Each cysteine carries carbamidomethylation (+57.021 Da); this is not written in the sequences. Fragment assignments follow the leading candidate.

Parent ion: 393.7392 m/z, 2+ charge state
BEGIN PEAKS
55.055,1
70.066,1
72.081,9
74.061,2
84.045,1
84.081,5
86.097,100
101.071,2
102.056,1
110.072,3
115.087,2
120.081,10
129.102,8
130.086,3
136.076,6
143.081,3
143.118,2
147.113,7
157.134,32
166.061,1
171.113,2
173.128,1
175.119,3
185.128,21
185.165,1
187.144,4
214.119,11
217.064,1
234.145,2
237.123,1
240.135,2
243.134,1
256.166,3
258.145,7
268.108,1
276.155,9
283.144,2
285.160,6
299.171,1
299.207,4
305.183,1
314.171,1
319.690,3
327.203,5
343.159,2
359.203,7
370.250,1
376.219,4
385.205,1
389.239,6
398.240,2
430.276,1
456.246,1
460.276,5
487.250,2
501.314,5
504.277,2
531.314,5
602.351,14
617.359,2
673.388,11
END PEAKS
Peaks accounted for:
y_1+ +K 147.113
y_2+ +E 276.155
y_3+ +I 389.239
y_4+ +A 460.276
y_5+ +A 531.314
y_6+ +A 602.351
y_7+ +A 673.388
b_2+ +LA 185.128
b_3+ +A 256.166
b_4+ +A 327.203
b_5+ +A 398.240
y_1-H2O+ 129.102
y_1-NH3+ 130.086
y_2-H2O+ 258.145
a_2+ 157.134
a_4+ 299.207
AA-CO internal 115.087
AA internal 143.081
AAA internal 214.119
IE internal 243.134
AIE internal 314.171
AAIE internal 385.205
imm(E-H2O) 84.045
imm(K-NH3) 84.081
imm(L/I) 86.097
imm(E) 102.056
First choice: LAAAAIEK, probability 99%
Modifications: none | Molecular formula: C35H63N9O11 | Monoisotopic mass: 785.4647 Da | Explained intensity: 74% | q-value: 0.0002 | Protein match: DUF4923 domain-containing protein (PBR_0721, D8DW53) | Taxon: Segatella baroniae | Precursor neutral mass: 785.464 Da | Order not shown by the fragments: none
Probable second peptide in the scan: LGLQAASK (2+, m/z 394.24): b_2+ 171.113, y_2+ 234.145, y_3+ 305.183, y_4+ 376.219, y_5+ 504.277, y_6+ 617.359

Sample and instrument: This sample is of Segatella baroniae B14 origin. Prevotella bryantii B14 was grown anaerobically with or without monensin (ethanol vehicle control) and sampled over 72 h for label-free proteomics. The design compares monensin-treated and control cultures across time points, with triplicate cultures. Recorded for this sample: strain: B14; material: cells; medium: M2-B. The peptides result from digestion with trypsin. Instrument = Q Exactive HF; fragmentation = HCD.